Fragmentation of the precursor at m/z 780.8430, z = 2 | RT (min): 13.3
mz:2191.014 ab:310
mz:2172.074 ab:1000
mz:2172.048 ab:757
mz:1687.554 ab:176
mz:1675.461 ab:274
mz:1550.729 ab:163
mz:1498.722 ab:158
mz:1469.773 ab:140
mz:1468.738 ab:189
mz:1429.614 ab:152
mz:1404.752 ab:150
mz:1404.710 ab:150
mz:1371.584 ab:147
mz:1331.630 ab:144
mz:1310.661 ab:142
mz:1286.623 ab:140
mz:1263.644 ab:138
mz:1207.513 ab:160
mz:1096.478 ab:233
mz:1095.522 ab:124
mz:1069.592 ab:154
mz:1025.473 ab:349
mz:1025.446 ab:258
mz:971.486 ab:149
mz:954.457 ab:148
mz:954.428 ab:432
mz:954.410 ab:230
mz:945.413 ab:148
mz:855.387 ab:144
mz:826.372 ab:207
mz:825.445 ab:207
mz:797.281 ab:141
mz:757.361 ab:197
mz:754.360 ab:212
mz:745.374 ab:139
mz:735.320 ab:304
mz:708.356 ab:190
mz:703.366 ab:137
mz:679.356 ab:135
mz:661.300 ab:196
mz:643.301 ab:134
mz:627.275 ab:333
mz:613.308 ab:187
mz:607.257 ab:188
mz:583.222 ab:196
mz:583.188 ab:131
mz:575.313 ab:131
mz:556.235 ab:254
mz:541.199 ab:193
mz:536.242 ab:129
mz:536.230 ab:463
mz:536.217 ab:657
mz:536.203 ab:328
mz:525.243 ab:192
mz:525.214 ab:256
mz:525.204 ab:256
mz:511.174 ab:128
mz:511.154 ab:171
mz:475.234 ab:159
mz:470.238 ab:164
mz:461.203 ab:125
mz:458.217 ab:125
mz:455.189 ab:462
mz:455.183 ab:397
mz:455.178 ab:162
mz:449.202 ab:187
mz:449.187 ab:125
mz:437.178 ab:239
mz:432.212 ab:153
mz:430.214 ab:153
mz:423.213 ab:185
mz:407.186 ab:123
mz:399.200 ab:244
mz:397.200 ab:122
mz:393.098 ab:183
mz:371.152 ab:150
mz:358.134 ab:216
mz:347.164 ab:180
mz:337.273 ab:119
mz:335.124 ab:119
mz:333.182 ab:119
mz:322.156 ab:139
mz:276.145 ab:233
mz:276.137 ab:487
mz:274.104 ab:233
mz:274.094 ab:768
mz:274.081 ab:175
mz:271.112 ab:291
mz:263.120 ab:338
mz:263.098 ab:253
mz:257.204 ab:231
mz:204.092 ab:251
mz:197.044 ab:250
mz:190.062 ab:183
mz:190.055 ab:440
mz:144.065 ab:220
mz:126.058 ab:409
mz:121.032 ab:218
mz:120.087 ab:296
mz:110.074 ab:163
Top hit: (+42.01)-M(+15.99)FQAAGAAQATPSHD
Posterior probability: 99%
Mods: acetylation on the N-terminus and oxidation on M1; Elemental formula: C65H97N19O24S; Calculated monoisotopic mass: 1559.6675 Da; Explained intensity: 20%; Backbone bonds with an ion: 9 of 14; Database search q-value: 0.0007; Precursor neutral mass: 1559.671 Da; Residues whose order the peaks leave open: F2-A4, A8-Q9, S13-D15
Labelled peaks: 110.074 = immonium H; 190.055 = b1; 358.134 = y3; 437.178 = a3; 449.202 = y9(2+); 455.189 = y4; 536.217 = b4; 556.235 = y5; 607.257 = b5; 627.275 = y6; 735.320 = b7; 826.372 = y8; 954.428 = y10; 1025.473 = y11; 1207.513 = y13-NH3

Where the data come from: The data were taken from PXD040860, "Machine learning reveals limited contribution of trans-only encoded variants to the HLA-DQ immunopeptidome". Organism of origin: Homo sapiens. Recorded for this sample: run type: fraction series; strain: IHW09084; material: HLA-homozygous B lymphoblastoid cells; medium: RPMI with 15% fetal bovine serum and sodium pyruvate; extract: HLA-DQ-bound peptides (SPVL3 antibody affinity eluate); fraction: RP-HPLC fraction 21. Enzyme: none (no digestion step). Mass spectrometer: TripleTOF 5600.